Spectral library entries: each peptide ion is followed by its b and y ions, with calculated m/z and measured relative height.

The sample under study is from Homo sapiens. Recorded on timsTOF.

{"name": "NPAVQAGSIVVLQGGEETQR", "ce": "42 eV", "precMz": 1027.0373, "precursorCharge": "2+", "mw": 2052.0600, "mz_array": [382.208,1215.633,1017.496,776.353,638.326,1116.564,1472.770,1671.866,283.140,533.268,404.225,1277.721,510.267,303.178,581.304,719.332,1036.579,838.442,1334.743,937.510,904.412,1543.807], "intensity_array": [100,84,72,72,66,62,53,47,43,39,38,35,34,32,30,30,28,27,27,26,24,18], "assignment": ["b_4","y_11","y_9","y_7","b_7","y_10","y_14","y_16","b_3","y_4","y_3","b_13","b_5","y_2","b_6","y_6","b_11","b_9","b_14","b_10","y_8","y_15"]}

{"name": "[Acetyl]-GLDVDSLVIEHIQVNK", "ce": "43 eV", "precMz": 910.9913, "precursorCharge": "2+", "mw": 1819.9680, "mz_array": [629.278,261.156,542.246,738.426,980.552,841.430,1394.764], "intensity_array": [100,98,78,72,58,52,41], "assignment": ["b_6","y_2","b_5","y_6","y_8","b_8","y_12"]}

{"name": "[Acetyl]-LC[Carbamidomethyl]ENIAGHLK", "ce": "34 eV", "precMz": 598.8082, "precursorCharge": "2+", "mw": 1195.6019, "mz_array": [525.314,1041.515,881.484,454.277,638.398,445.175,316.133,752.441,397.256,559.218,672.302,937.420,260.197,743.339,1050.504], "intensity_array": [100,84,60,44,43,39,39,36,30,26,24,22,20,14,13], "assignment": ["y_5","y_9","y_8","y_4","y_6","b_3","b_2","y_7","y_3","b_4","b_5","b_8","y_2","b_6","b_9"]}

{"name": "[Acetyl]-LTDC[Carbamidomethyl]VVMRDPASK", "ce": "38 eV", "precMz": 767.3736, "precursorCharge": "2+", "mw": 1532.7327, "mz_array": [402.235,1132.513,234.145,257.150,532.207,1162.571,903.472,1277.598,372.177,730.344,673.363,1017.486,517.262,1387.634,1002.540,1300.602,631.276,804.403], "intensity_array": [100,55,33,33,28,28,25,24,24,23,21,21,20,20,16,15,13,10], "assignment": ["y_4","b_9","y_2","b_2","b_4","y_10","y_8","y_11","b_3","b_6","y_6","b_8","y_5","b_12","y_9","b_11","b_5","y_7"]}

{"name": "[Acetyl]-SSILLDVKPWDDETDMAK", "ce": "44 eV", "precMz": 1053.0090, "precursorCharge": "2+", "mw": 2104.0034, "mz_array": [556.334,671.361,443.250,1207.494,770.429,330.166,464.217,898.524,565.265,1549.684,809.335,1434.657], "intensity_array": [100,68,55,54,53,50,50,35,27,26,21,17], "assignment": ["b_5","b_6","b_4","y_10","b_7","b_3","y_4","b_8","y_5","y_13","y_7","y_12"]}

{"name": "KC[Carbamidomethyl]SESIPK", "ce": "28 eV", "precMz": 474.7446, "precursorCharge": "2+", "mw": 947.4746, "mz_array": [289.133,592.240,244.166,573.324,802.376,660.356,505.208,705.324,820.387,444.282], "intensity_array": [100,98,86,73,72,69,55,49,35,26], "assignment": ["b_2","b_5","y_2","y_5","b_7","y_6","b_4","b_6","y_7","y_4"]}

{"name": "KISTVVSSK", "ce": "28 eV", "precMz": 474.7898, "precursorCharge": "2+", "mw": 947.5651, "mz_array": [707.393,820.477,321.177,420.245,715.435,234.145,620.361,519.314,529.334,628.403,329.218,802.467], "intensity_array": [100,60,35,22,20,17,13,12,11,9,7,5], "assignment": ["y_7","y_8","y_3","y_4","b_7","y_2","y_6","y_5","b_5","b_6","b_3","b_8"]}

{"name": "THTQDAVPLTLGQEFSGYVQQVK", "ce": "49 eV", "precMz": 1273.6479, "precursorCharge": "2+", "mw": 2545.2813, "mz_array": [753.353,1234.643,1369.675,502.298,340.162], "intensity_array": [100,96,96,72,61], "assignment": ["b_7","b_12","y_12","y_4","b_3"]}

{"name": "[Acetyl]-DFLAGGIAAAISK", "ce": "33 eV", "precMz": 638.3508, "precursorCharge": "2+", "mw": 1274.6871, "mz_array": [858.504,787.467,305.113,234.145,560.340,418.197,489.303,418.266,673.424,858.436,730.446,489.234,716.361,787.398,347.229,603.277,971.588], "intensity_array": [100,72,69,59,44,39,36,31,26,26,20,18,15,15,14,13,8], "assignment": ["y_10","y_9","b_2","y_2","y_6","b_3","y_5","y_4","y_7","b_9","y_8","b_4","b_7","b_8","y_3","b_6","y_11"]}